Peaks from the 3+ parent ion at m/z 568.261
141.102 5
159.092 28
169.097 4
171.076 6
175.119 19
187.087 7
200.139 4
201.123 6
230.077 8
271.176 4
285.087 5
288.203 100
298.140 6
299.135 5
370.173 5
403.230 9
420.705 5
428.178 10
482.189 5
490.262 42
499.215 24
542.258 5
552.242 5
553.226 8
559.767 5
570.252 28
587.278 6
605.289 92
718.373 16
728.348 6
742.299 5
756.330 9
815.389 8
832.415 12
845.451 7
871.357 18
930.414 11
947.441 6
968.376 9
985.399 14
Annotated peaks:
175.119,y1
288.203,y2
403.230,y3
490.262,y4
605.289,y5
718.373,y6
832.415,y7
947.441,y8
169.097,b2
370.173,b4
499.215,b5
570.252,b6
756.330,b7
871.357,b8
985.399,b9
271.176,y2-NH3
587.278,y5-H2O
815.389,y7-NH3
930.414,y8-NH3
482.189,b5-NH3
552.242,b6-H2O
553.226,b6-NH3
968.376,b9-NH3
141.102,a2
542.258,a6
230.077,DN internal
299.135,PSN internal
428.178,PSNE internal
159.092,immonium W
Best hit: APSNEAWDNLDSDIR
Probability correct: 99%
Mods: none; Intensity explained: 89%; Protein match: Periostin (POSTN, Q15063); Location: 136-150; Organism: Homo sapiens; Measured neutral mass: 1701.761 Da; Order not shown by the fragments: A1-P2, S3-N4

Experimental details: Species sampled: Homo sapiens. Proteins were digested with trypsin. Instrument used: Orbitrap Fusion Lumos. Fragmentation used: HCD.